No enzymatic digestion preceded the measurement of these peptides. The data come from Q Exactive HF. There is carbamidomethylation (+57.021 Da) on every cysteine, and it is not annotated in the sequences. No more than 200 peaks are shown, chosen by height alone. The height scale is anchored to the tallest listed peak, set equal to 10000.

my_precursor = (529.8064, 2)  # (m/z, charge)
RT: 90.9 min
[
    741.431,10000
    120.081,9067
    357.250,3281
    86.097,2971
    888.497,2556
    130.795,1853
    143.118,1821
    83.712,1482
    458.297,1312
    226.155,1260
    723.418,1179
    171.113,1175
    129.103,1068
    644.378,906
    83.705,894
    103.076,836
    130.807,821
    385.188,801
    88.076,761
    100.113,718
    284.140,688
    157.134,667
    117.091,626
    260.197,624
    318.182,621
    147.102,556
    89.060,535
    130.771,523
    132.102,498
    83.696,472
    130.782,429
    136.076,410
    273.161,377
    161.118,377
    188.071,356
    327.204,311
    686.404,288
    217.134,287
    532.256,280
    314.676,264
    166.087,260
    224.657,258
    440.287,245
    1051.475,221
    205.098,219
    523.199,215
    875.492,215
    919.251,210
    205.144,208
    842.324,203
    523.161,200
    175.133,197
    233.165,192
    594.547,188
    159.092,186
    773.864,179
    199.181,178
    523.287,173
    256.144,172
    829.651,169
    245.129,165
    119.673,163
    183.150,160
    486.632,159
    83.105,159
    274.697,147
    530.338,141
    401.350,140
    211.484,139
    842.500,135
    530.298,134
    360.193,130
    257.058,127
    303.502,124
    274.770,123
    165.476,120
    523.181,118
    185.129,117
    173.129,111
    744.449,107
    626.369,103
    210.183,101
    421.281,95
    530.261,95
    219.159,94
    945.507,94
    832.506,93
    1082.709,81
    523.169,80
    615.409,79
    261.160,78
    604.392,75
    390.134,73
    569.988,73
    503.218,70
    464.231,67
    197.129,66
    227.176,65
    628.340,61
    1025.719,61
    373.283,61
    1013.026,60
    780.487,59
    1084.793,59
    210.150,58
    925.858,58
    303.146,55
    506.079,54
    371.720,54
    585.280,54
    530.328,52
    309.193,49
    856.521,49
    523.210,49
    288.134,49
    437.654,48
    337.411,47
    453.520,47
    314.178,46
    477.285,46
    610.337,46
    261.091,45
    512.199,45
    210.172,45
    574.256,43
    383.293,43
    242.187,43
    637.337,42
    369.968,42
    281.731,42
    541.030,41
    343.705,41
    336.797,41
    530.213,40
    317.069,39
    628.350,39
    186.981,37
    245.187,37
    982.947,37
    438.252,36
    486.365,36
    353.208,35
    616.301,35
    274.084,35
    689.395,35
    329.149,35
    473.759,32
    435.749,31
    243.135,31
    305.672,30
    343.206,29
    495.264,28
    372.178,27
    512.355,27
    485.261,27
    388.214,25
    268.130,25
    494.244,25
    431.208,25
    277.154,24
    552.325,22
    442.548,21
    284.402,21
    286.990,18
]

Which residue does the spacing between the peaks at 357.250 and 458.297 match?
Spacing 101.047 -> threonine (T), residue mass 101.048.

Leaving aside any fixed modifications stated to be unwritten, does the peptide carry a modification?
No modification to report.

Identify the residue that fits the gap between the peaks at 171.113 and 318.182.
The peaks are 147.069 apart, matching phenylalanine (F) with residue mass 147.068.

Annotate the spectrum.
86.097 is imm. L/I, 120.081 is imm. F, 132.102 is y1, 143.118 is a2, 159.092 is imm. W, 171.113 is b2, 217.134 is FP-CO internal, 226.155 is PK internal, 233.165 is LF-CO internal, 242.187 is y2-H2O, 245.129 is FP internal, 256.144 is PW-CO internal, 260.197 is y2, 261.160 is LF internal, 284.140 is PW internal, 288.134 is WT internal, 309.193 is TPK-H2O internal, 314.178 is y5-NH3 2+, 318.182 is b3, 327.204 is TPK internal, 357.250 is y3, 385.188 is PWT internal, 431.208 is FPW internal, 435.749 is y7-H2O 2+, 440.287 is y4-H2O, 458.297 is y4, 532.256 is FPWT internal, 610.337 is PWTPK internal, 626.369 is y5-H2O, 644.378 is y5, 723.418 is y6-H2O, 741.431 is y6, 888.497 is y7

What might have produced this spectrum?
{"GLFPWTPKL": "99%"}
Probable co-eluting peptide: ALMEEILKL, charge 2, m/z 530.31; its peaks: 185.129 is b2, 373.283 is y3, 486.365 is y4, 574.256 is b5, 615.409 is y5, 744.449 is y6, 875.492 is y7